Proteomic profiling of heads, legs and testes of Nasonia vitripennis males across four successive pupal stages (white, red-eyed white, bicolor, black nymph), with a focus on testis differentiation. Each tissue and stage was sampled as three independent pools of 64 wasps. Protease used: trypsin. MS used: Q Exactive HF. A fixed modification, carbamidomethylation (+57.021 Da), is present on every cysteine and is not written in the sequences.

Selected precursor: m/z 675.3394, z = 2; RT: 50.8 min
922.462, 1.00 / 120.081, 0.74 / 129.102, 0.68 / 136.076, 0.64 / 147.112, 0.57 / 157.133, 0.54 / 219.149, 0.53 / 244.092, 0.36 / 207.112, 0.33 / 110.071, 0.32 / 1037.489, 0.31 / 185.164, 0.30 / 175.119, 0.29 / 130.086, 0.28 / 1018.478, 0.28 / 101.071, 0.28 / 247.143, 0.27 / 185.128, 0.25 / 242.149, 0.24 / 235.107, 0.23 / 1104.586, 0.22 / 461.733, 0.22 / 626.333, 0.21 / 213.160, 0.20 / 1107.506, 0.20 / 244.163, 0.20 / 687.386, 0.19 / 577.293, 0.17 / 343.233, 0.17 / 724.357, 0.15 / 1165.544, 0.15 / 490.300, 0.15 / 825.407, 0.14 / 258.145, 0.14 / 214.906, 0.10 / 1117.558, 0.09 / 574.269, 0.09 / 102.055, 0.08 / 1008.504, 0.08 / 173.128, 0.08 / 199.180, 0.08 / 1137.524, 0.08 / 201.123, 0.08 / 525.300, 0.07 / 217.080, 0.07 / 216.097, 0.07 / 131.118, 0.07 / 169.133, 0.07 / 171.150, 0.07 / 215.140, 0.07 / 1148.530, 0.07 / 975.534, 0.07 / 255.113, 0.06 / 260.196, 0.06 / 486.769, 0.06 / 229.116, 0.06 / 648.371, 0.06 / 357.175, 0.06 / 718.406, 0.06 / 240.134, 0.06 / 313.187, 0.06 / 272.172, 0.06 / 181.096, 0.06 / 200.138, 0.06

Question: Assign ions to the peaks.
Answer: imm Q at 101.071, imm F at 120.081, a2 at 157.133, y1 at 175.119, b2 at 185.128, b3 at 313.187, internal IQD at 357.175, y8(2+) at 461.733, y10-H2O(2+) at 574.269, y5 at 577.293, y6 at 724.357, y7 at 825.407, y8 at 922.462, y9 at 1037.489, y10-NH3 at 1148.530, y10 at 1165.544

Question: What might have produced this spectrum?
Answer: AIQDPTFSDSIR (prob. 0.99)

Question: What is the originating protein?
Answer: E3 ubiquitin-protein ligase TRIP12 (A0A7M7QLQ5), residues 585 to 596; it is shared, with other genes numbering 7.